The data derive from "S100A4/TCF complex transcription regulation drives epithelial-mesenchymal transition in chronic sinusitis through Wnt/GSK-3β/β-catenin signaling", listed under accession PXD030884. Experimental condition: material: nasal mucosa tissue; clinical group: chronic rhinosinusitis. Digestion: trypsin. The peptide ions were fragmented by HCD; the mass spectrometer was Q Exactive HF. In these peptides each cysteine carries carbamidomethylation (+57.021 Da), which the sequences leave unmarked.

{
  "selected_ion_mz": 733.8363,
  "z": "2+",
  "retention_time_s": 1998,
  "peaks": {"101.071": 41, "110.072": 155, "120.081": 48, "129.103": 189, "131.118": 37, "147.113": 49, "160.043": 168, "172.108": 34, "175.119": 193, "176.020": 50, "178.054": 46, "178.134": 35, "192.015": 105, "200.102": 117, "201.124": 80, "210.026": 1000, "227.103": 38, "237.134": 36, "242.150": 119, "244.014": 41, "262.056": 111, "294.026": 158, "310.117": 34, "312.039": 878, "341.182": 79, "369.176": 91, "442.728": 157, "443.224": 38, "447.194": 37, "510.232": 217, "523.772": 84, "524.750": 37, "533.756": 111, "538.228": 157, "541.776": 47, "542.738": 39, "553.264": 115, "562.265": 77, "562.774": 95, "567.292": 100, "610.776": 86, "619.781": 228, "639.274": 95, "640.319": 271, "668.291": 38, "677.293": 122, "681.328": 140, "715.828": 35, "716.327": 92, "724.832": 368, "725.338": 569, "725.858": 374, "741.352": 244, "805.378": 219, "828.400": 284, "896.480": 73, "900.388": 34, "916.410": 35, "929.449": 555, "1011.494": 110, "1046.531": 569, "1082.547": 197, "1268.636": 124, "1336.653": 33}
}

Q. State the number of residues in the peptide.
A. A total of 12 residues.

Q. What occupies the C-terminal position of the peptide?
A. Arginine, written R.

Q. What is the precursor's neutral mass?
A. Evaluating 2 × (m/z − 1.00728) gives 1465.658 Da.

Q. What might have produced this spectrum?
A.
* LDDGHTFNYQTR | firm, 99%

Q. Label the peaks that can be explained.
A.
175.119  y1
567.292  y4
681.328  y5
828.400  y6
929.449  y7
533.756  y8++
562.265  y9++
619.781  y10++
677.293  y11++
538.228  b5
639.274  b6
900.388  b8
524.750  y8-H2O++
553.264  y9-H2O++
610.776  y10-H2O++
668.291  y11-H2O++
201.124  a2
510.232  a5
724.832  precursor-H2O++
310.117  internal DGH
101.071  immonium Q
110.072  immonium H
120.081  immonium F
725.338  precursor-H2O++ M+1

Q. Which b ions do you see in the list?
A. b5, b6 and b8.

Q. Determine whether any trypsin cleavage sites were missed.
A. No.

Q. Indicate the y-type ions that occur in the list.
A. y1, y4, y5, y6, y7, y8, y9, y10 and y11.